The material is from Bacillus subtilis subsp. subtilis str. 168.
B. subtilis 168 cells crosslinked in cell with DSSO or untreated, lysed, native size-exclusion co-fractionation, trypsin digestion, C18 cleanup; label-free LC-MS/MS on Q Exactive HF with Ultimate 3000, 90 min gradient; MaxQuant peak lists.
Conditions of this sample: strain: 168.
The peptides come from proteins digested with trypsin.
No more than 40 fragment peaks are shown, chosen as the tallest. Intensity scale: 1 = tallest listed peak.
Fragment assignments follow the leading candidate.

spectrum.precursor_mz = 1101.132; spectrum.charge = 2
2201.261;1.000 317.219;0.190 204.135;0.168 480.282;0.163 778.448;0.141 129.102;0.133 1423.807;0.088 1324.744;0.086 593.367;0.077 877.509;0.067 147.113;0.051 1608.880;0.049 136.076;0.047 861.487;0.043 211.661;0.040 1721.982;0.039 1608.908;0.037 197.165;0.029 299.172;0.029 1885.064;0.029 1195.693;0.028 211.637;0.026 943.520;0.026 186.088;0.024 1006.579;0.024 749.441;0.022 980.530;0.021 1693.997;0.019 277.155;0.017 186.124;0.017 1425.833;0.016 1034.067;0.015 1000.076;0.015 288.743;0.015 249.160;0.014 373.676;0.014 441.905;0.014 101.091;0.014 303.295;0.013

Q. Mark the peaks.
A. 147.11 y1; 204.14 y2; 317.22 y3; 480.28 y4; 593.37 y5; 778.45 y7; 877.51 y8; 980.53 y17^2; 1195.69 b10; 1324.74 b11; 1423.81 b12; 1608.91 b14; 1721.98 b15; 861.49 b15^2; 1885.06 b16; 129.10 y1-H2O; 186.12 y2-H2O; 1694.00 a15; 2201.26 precursor; 186.09 int. GQ; 249.16 int. LY-CO; 277.16 int. LY; 299.17 int. GQL; 136.08 immonium Y

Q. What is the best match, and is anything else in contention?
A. KIIEDLVREVEVGQLYLGK
Posterior probability: 99%

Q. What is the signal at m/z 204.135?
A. Peak at m/z 204.135, assigned y2: the last 2 residues (GK), charge 1+.